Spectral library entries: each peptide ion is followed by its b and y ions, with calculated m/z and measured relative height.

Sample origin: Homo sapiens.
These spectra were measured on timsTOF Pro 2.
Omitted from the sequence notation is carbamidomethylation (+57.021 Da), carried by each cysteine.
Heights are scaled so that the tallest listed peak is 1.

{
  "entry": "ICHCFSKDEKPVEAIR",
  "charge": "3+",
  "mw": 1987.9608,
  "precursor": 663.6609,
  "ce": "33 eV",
  "mz": [274.122,342.706,359.240,406.753,411.181,471.274,488.283,524.721,528.788,571.212,587.351,589.242,592.835,636.351,653.289,684.404,718.280,789.901,858.430,907.932,938.446,941.541,1048.434,1056.568,1184.663,1305.571],
  "intensity": [0.519,0.227,0.319,0.276,0.130,0.254,0.135,0.276,0.130,0.222,0.130,0.470,0.135,0.335,0.265,1.000,0.189,0.508,0.562,0.270,0.200,0.114,0.059,0.124,0.065,0.205],
  "ann": ["b2","y6++","y3","y7++","b3","y8++","y4","b8++","y9++","b4","y5","b9++","y10++","y11++","b10++","y6","b5","y13++","y14++","b15++","y15++","y8","b8","y9","y10","b10"]
}

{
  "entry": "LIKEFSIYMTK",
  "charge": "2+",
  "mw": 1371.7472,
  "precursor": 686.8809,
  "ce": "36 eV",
  "mz": [248.160,379.201,484.313,542.264,631.381,655.348,718.413,742.380,831.497,889.449,994.561,1018.491,1146.586,1259.670],
  "intensity": [0.517,1.000,0.638,0.724,0.724,0.241,0.172,0.172,0.483,0.896,0.448,0.931,0.396,0.190],
  "ann": ["y2","y3","b4","y4","b5","y5","b6","y6","b7","y7","b8","y8","y9","y10"]
}

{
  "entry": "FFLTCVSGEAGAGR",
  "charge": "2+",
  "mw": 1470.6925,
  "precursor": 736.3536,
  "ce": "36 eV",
  "mz": [232.140,295.144,360.199,408.228,431.236,509.276,560.279,617.300,704.332,803.401,912.428,963.431,1064.479,1177.563],
  "intensity": [0.809,0.588,0.412,0.443,0.672,0.679,0.252,0.649,1.000,0.534,0.076,0.427,0.733,0.198],
  "ann": ["y2","b2","y4","b3","y5","b4","y6","y7","y8","y9","b8","y10","y11","y12"]
}

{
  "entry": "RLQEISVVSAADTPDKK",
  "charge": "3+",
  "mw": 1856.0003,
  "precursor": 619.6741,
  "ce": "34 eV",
  "mz": [364.208,398.251,487.287,588.335,703.362,727.410,774.399,826.478,925.547,932.468,1012.579,1031.537],
  "intensity": [0.271,0.894,0.129,0.129,0.388,0.341,0.129,0.118,0.588,0.118,0.435,1.000],
  "ann": ["b6++","b3","y4","y5","y6","b6","y7","b7","b8","y9","b9","y10"]
}

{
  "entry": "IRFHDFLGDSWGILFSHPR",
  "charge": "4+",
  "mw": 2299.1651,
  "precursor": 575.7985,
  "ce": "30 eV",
  "mz": [270.192,272.172,277.664,335.177,378.711,408.711,409.231,465.253,493.764,496.263,551.277,554.320,556.804,594.793,600.320,643.331,657.833,669.347,686.344,716.344,756.415,772.886,816.415,816.420,869.499,926.521,929.499,986.521,1101.548,1112.600,1188.580,1199.632,1371.680,1374.659,1431.680,1484.765],
  "intensity": [0.060,0.167,0.253,0.182,0.176,0.184,0.327,0.187,0.149,1.000,0.340,0.233,0.098,0.180,0.062,0.809,0.102,0.582,0.093,0.140,0.580,0.129,0.187,0.024,0.022,0.113,0.178,0.029,0.118,0.029,0.056,0.027,0.140,0.122,0.056,0.056],
  "ann": ["b2","y2","b4++","b5++","y6++","b6++","y3","b7++","b8++","y4","b9++","b4","y9++","b10++","y10++","y5","y11++","b5","y12++","b12++","y6","b13++","b6","y14++","y7","y8","b7","b8","b9","y9","b10","y10","y12","b11","b12","y13"]
}